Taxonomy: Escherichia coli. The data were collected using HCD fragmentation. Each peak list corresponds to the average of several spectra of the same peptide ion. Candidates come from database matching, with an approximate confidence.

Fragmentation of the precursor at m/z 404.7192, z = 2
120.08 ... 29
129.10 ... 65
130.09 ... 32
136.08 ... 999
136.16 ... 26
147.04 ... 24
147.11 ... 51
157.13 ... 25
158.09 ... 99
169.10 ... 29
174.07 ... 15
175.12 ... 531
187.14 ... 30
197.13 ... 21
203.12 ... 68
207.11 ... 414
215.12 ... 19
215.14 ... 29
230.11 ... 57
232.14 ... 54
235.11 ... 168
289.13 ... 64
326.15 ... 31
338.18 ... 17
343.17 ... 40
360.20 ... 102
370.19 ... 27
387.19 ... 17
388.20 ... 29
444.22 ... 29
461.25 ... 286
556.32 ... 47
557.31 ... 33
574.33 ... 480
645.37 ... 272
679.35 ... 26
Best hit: YALTQGR (0.99)
Monoisotopic mass: 807.4239 Da
Matched intensity: 87%
Backbone bonds with an ion: 6 of 6
Source protein: N-acetylglucosamine-6-phosphate deacetylase (nagA, P0AF18)
Position in protein: 2-8
Species: Escherichia coli
Labelled peaks: {"Y immonium": 136.08, "y1-NH3": 158.09, "y1": 175.12, "internal LT-CO": 187.14, "internal LT-H2O": 197.13, "a2": 207.11, "y2-NH3": 215.12, "internal LT": 215.14, "internal TQ": 230.11, "y2": 232.14, "b2": 235.11, "y3-NH3": 343.17, "y3": 360.20, "y4-NH3": 444.22, "y4": 461.25, "y5-H2O": 556.32, "y5-H2O M+1": 557.31, "y5": 574.33, "y6": 645.37}